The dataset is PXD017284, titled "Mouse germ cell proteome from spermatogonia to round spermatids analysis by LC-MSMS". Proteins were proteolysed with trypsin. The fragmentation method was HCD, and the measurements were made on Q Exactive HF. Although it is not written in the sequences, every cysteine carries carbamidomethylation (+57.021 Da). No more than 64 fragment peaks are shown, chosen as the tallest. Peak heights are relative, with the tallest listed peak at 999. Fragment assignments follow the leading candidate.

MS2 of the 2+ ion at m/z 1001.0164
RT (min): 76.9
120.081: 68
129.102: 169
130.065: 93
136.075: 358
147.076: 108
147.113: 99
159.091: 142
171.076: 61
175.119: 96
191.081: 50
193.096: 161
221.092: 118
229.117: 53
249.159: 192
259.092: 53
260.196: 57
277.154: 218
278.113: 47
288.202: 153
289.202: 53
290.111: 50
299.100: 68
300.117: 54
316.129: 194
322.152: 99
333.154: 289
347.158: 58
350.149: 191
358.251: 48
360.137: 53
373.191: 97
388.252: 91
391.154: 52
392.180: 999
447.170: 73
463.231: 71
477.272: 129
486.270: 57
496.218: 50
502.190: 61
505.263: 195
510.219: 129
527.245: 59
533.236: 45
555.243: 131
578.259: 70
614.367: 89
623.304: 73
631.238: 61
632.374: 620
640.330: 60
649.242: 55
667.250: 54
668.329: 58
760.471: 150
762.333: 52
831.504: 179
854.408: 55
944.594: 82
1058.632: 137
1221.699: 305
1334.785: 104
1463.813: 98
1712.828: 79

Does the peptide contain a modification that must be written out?
No, none.

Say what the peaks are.
| m/z | ion |
|---|---|
| 632.374 | y6 |
| 136.075 | imm(Y) |
| 1221.699 | y11 |
| 831.504 | y8 |
| 129.102 | y1-H2O |
| 193.096 | a2 |
| 760.471 | y7 |
| 1058.632 | y10 |
| 221.092 | b2 |
| 1334.785 | y12 |
| 147.113 | y1 |
| 1463.813 | y13 |
| 388.252 | y4 |
| 944.594 | y9 |
| 447.170 | internal STEE |
| 120.081 | imm(F) |
| 260.196 | y2 |
| 486.270 | internal PFGAL |
| 649.242 | b6-H2O |
| 667.250 | b6 |
| 360.137 | internal TEE |
| 391.154 | b4-H2O |
| 762.333 | b7-H2O |
| 290.111 | b3-H2O |

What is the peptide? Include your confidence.
  GYSTEEIYNLAKPFGALK | near certain

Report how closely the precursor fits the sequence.
The computed m/z is 1001.0200; the error is therefore -3.6 ppm.

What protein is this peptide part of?
Zinc finger protein 638 (Znf638, Q61464), residues 913 to 930 (shared; other genes: 1).

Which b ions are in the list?
b2 and b6.

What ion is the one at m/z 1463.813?
Assignment for m/z 1463.813: y13, i.e. the last 13 residues (EIYNLAKPFGALK), charge 1+.